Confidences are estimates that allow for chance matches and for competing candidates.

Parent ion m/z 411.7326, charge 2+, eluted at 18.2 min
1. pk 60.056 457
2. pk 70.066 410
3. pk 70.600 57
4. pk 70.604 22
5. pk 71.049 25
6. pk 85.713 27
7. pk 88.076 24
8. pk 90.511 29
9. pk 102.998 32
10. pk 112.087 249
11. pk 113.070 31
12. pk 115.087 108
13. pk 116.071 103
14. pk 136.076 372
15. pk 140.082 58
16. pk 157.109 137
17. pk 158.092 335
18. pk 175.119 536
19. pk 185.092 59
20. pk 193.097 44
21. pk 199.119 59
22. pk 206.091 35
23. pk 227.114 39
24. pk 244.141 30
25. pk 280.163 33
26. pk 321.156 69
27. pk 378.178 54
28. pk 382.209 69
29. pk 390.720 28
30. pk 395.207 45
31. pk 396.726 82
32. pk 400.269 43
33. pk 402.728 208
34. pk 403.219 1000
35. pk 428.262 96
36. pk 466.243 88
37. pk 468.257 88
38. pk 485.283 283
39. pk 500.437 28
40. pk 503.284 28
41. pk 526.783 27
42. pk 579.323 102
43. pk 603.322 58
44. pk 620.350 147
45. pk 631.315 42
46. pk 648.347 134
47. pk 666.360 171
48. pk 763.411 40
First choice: RSIAGYR - 99%
Calculated mass: 821.4508 Da
Mass error: -0.2 ppm
Matched intensity: 68%
Bond coverage: 6 of 6
From protein: Transporter (BATR1942_10315, A0ABM5LYM9)
Location: 95-101
Organism: Bacillus atrophaeus
Explained peaks: 112.087 is imm(R-NH3); 136.076 is imm(Y); 157.109 is y1-H2O; 158.092 is y1-NH3; 175.119 is y1; 227.114 is b2-NH3; 244.141 is b2; 321.156 is y2-NH3; 378.178 is y3-NH3; 395.207 is y3; 400.269 is a4; 402.728 is parent-H2O^2; 403.219 is parent-NH3^2; 428.262 is b4; 466.243 is y4; 468.257 is b5-NH3; 485.283 is b5; 579.323 is y5; 620.350 is a6; 631.315 is b6-NH3; 648.347 is b6; 666.360 is y6

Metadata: Organism(s): Bacillus atrophaeus ATCC 9372. Conditions of this sample: strain: ATCC 9372; material: spores; extract: SDS-PAGE single band, trypsin digest. The peptides result from digestion with trypsin. The measurements were made on Q Exactive HF.